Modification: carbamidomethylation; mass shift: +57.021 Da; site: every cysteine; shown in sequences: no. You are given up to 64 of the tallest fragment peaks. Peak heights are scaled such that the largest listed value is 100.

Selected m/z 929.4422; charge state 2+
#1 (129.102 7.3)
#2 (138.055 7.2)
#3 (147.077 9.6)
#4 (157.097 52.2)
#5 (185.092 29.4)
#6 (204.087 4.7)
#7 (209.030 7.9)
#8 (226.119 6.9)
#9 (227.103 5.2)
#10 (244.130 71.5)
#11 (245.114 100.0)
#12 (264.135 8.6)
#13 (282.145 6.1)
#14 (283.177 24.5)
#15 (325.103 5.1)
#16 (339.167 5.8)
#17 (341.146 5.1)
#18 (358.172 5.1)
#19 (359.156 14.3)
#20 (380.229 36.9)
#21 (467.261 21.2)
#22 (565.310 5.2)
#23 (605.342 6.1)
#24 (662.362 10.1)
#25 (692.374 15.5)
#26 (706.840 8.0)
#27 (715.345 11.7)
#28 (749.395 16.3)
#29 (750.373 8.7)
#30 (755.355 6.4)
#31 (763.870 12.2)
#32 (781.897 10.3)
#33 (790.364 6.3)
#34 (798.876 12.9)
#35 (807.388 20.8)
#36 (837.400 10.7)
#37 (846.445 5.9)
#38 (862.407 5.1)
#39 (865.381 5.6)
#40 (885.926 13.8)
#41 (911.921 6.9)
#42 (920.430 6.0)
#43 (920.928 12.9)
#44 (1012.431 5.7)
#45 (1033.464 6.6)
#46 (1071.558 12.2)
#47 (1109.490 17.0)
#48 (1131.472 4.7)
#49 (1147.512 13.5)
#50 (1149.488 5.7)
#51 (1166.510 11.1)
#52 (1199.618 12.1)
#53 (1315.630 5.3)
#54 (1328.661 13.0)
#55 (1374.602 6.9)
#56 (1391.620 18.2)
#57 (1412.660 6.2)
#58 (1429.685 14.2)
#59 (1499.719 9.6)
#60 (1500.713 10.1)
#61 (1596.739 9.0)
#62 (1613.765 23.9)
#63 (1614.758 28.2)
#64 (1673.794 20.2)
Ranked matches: {"SPPGKPQGPPQQEGN(deam)NPQ": "50%", "SPPGKPQGPPQQEGNN(deam)PQ": "50%"}
Positional isomers that this scan does not fully resolve.
Peaks accounted for for the first candidate:
#1 (129.102 7.3) = unknown
#2 (138.055 7.2) = unknown
#3 (147.077 9.6) = y1
#4 (157.097 52.2) = a2
#5 (185.092 29.4) = b2
#6 (204.087 4.7) = unknown
#7 (209.030 7.9) = unknown
#8 (226.119 6.9) = y2-H2O
#9 (227.103 5.2) = y2-NH3
#10 (244.130 71.5) = y2
#11 (245.114 100.0) = unknown
#12 (264.135 8.6) = b3-H2O
#13 (282.145 6.1) = b3
#14 (283.177 24.5) = PGK internal
#15 (325.103 5.1) = unknown
#16 (339.167 5.8) = b4
#17 (341.146 5.1) = y3-NH3
#18 (358.172 5.1) = y3
#19 (359.156 14.3) = unknown
#20 (380.229 36.9) = PPGK internal
#21 (467.261 21.2) = b5
#22 (565.310 5.2) = PGKPQG internal
#23 (605.342 6.1) = PPGKPQ internal
#24 (662.362 10.1) = unknown
#25 (692.374 15.5) = b7
#26 (706.840 8.0) = unknown
#27 (715.345 11.7) = unknown
#28 (749.395 16.3) = b8
#29 (750.373 8.7) = unknown
#30 (755.355 6.4) = unknown
#31 (763.870 12.2) = unknown
#32 (781.897 10.3) = unknown
#33 (790.364 6.3) = unknown
#34 (798.876 12.9) = b16-H2O^2
#35 (807.388 20.8) = unknown
#36 (837.400 10.7) = y16^2
#37 (846.445 5.9) = b9
#38 (862.407 5.1) = unknown
#39 (865.381 5.6) = unknown
#40 (885.926 13.8) = y17^2
#41 (911.921 6.9) = unknown
#42 (920.430 6.0) = precursor-H2O^2
#43 (920.928 12.9) = precursor-NH3^2
#44 (1012.431 5.7) = y9
#45 (1033.464 6.6) = unknown
#46 (1071.558 12.2) = b11
#47 (1109.490 17.0) = y10
#48 (1131.472 4.7) = unknown
#49 (1147.512 13.5) = unknown
#50 (1149.488 5.7) = y11-NH3
#51 (1166.510 11.1) = y11
#52 (1199.618 12.1) = b12
#53 (1315.630 5.3) = unknown
#54 (1328.661 13.0) = b13
#55 (1374.602 6.9) = y13-NH3
#56 (1391.620 18.2) = y13
#57 (1412.660 6.2) = unknown
#58 (1429.685 14.2) = unknown
#59 (1499.719 9.6) = unknown
#60 (1500.713 10.1) = b15
#61 (1596.739 9.0) = b16-H2O
#62 (1613.765 23.9) = unknown
#63 (1614.758 28.2) = b16
#64 (1673.794 20.2) = y16

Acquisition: Sample from Homo sapiens. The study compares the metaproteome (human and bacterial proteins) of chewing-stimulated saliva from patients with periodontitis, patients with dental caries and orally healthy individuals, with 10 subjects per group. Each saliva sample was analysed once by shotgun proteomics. Recorded for this sample: material: stimulated saliva; extract: LysC and trypsin digest; method: nano-LC C18 reversed phase, Q Exactive HF, top12 DDA HCD. Precursors were fragmented using HCD.